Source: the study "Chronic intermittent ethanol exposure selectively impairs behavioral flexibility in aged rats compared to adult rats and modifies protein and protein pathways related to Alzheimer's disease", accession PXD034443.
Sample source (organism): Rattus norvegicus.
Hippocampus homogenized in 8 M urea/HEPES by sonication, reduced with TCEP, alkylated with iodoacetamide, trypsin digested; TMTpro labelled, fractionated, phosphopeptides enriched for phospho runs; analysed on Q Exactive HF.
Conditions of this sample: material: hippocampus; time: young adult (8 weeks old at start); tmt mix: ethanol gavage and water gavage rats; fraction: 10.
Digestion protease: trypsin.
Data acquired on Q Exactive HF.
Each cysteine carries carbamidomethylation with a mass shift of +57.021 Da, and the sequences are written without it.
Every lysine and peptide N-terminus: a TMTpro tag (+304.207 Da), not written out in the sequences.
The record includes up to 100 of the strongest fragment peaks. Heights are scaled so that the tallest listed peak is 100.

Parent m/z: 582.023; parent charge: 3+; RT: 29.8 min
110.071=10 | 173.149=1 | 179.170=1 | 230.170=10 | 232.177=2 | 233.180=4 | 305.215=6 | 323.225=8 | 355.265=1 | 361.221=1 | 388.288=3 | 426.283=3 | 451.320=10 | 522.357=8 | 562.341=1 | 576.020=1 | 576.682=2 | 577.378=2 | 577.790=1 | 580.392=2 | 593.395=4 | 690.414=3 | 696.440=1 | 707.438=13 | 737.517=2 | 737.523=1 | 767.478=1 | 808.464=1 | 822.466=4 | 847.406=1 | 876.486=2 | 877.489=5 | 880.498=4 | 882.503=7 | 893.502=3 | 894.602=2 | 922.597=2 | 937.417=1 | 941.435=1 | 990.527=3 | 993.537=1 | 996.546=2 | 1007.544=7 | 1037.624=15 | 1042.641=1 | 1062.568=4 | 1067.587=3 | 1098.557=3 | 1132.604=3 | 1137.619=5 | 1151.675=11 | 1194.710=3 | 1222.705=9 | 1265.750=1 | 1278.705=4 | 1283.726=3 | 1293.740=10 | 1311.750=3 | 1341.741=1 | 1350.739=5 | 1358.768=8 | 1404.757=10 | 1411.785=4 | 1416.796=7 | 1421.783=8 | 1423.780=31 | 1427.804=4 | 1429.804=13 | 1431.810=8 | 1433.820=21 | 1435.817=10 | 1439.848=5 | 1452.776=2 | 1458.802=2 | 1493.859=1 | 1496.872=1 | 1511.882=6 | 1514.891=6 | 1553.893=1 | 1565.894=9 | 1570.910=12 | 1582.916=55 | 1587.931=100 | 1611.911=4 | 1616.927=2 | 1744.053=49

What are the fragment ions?
451.320 y1 +K | 522.357 y2 +A | 593.395 y3 +A | 707.438 y4 +N | 822.466 y5 +D | 893.502 y6 +A | 1007.544 y7 +N | 737.517 b1 +K | 426.283 b2^2+ +N | 922.597 b3 +A | 1037.624 b4 +D | 1151.675 b5 +N | 1222.705 b6 +A | 1293.740 b7 +A | 690.414 y4-NH3 | 990.527 y7-NH3 | 894.602 a3 | 1194.710 a6 | 1265.750 a7 | 576.020 prec-H2O^3+ | 1744.053 prec | 305.215 cleaved tag

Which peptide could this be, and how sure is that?
KNADNAAK 99%

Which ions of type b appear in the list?
b1, b2, b3, b4, b5, b6 and b7.

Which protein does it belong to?
RNA transcription, translation and transport factor protein (Rtraf, Q6QI16), residues 160 to 167 (shared; other genes: 1).

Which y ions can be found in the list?
y1, y2, y3, y4, y5, y6 and y7.